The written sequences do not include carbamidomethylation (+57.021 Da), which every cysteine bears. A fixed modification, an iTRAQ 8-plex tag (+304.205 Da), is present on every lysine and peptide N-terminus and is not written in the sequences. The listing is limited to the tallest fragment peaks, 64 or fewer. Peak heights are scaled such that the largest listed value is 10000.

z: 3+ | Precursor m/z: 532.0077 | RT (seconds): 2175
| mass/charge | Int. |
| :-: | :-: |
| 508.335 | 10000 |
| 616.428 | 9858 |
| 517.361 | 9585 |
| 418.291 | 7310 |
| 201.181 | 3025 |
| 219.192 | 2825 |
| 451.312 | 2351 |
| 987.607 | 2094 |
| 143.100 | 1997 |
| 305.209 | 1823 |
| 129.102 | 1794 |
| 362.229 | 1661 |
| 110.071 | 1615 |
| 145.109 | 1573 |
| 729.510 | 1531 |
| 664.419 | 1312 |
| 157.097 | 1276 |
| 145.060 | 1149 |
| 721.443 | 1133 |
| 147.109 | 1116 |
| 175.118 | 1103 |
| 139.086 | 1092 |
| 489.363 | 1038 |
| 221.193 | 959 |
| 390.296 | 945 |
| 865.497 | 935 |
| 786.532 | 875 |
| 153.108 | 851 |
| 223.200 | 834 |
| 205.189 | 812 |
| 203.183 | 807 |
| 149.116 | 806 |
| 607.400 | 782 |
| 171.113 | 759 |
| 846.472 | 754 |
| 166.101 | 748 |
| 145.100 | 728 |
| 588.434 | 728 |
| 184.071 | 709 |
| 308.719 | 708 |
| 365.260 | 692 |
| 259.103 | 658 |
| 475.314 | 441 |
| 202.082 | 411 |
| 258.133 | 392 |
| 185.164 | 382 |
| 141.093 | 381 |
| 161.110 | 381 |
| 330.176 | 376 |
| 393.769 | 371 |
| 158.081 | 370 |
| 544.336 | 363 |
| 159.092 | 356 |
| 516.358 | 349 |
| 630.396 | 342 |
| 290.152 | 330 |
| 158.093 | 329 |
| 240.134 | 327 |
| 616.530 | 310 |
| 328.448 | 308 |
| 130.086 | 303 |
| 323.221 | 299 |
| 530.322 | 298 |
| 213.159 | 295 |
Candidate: LVVLGSGGVGK
Confidence in the match: confident, 99%
Modified residues: only the fixed ones; Formula: C58[13C]14H128N18[15N]2O19; Calculated mass: 1593.0075 Da; Cleavages seen: 10 of 10; Order taken from the database: none
Peaks accounted for: 451.312: y1+ +K, 508.335: y2+ +G, 607.400: y3+ +V, 664.419: y4+ +G, 721.443: y5+ +G, 865.497: y7+ +GS, 418.291: b1+ +L, 517.361: b2+ +V, 616.428: b3+ +V, 729.510: b4+ +L, 786.532: b5+ +G, 987.607: b8+ +SGG, 530.322: y9-H2O++, 390.296: a1+, 489.363: a2+, 588.434: a3+, 129.102: internal GV-CO, 145.060: internal GS, 157.097: internal GV, 171.113: internal LG, 184.071: internal GSG-H2O, 185.164: internal VL-CO, 202.082: internal GSG, 213.159: internal VL, 259.103: internal GSGG, 305.209: whole tag

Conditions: Cleaved with trypsin. Instrument used: Q Exactive.